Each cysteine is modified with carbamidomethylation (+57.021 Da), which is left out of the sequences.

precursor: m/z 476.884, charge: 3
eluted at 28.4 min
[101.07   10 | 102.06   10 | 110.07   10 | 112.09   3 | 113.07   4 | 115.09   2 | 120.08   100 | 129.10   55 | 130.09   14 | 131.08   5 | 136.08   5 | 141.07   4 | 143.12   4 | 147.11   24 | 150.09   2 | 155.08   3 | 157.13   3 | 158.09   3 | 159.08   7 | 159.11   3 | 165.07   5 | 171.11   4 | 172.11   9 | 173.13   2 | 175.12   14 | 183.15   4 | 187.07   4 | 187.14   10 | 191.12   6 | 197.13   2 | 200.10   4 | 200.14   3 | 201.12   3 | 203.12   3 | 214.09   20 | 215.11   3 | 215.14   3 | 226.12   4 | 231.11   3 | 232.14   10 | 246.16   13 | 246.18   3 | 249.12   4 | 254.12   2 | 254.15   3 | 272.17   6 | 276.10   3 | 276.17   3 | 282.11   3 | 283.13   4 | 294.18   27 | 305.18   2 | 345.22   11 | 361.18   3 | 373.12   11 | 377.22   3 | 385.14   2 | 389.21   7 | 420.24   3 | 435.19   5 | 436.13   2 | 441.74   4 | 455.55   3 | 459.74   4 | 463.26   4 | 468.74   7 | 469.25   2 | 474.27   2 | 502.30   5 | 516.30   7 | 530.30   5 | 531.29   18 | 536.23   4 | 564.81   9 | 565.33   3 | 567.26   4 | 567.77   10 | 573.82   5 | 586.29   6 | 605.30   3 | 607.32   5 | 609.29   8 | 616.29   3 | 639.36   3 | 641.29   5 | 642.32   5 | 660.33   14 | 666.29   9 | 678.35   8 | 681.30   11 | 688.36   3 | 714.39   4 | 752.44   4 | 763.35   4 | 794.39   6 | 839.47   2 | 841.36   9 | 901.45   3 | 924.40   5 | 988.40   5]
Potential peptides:
1. FM(ox)NRPTPCDFK (0.99)
Modifications: oxidation on M2
Theoretical neutral mass: 1427.6326 Da
Share of listed intensity explained: 39%
Cleavages seen: 6 of 10
Order taken from the database: N3-R4, P5-T6, P7-D9
Peak annotations:
* 120.08 = imm. F
* 129.10 = y1-18
* 294.18 = y2
* 147.11 = y1
* 130.09 = y1-17
* 373.12 = PCD internal
* 567.77 = y9(2+)
* 666.29 = y5
* 609.29 = y10-64(2+)
* 641.29 = y10(2+)
* 763.35 = b6
* 283.13 = b4(2+)
* 231.11 = b2-64
* 276.17 = y2-18
* 455.55 = p-64(3+)
* 112.09 = imm. R-17
* 469.25 = NRPT internal

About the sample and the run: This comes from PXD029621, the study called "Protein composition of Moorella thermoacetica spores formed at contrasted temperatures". The sample originates from Moorella thermoacetica ATCC 39073. Experimental condition: strain: ATCC 39073; material: spores; treatment: sporulation at 55 °C; medium: meat liver agar; extract: total spore protein extract. Protease for the digest: trypsin. Acquired on Exactive Plus with HCD.